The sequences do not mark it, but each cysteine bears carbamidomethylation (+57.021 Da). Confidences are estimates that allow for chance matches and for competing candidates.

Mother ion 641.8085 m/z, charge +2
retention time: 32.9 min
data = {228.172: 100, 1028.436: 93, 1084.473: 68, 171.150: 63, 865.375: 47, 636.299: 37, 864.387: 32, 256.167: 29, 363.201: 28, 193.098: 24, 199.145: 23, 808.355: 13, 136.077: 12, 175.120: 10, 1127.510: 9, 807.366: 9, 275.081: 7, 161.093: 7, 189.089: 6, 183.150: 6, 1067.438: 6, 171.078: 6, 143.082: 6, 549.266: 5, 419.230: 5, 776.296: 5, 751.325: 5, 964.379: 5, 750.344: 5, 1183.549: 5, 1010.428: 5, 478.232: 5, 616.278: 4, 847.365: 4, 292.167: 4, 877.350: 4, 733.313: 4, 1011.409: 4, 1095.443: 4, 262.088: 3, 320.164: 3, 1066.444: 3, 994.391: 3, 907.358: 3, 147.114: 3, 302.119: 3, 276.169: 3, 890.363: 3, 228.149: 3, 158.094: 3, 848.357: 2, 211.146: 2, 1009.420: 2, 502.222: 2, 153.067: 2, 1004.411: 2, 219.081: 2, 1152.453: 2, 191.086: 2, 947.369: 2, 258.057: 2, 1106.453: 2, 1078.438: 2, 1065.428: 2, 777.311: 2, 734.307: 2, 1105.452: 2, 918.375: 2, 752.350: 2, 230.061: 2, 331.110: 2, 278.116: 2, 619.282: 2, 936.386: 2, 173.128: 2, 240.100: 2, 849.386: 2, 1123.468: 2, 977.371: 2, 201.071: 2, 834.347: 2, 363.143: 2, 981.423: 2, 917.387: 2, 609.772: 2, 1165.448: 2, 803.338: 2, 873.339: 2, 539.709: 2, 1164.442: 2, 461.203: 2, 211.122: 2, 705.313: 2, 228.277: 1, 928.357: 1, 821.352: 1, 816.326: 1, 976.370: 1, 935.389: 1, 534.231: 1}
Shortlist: unidentified

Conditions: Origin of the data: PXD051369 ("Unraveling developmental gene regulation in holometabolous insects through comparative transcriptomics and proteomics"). Taxonomy: Bombyx mori. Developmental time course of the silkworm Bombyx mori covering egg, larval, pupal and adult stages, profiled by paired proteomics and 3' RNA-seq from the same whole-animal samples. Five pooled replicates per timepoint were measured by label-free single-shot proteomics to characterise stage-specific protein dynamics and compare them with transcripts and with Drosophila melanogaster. For digestion, trypsin was used. Note that the data were acquired on Orbitrap Exploris 480 with HCD fragmentation.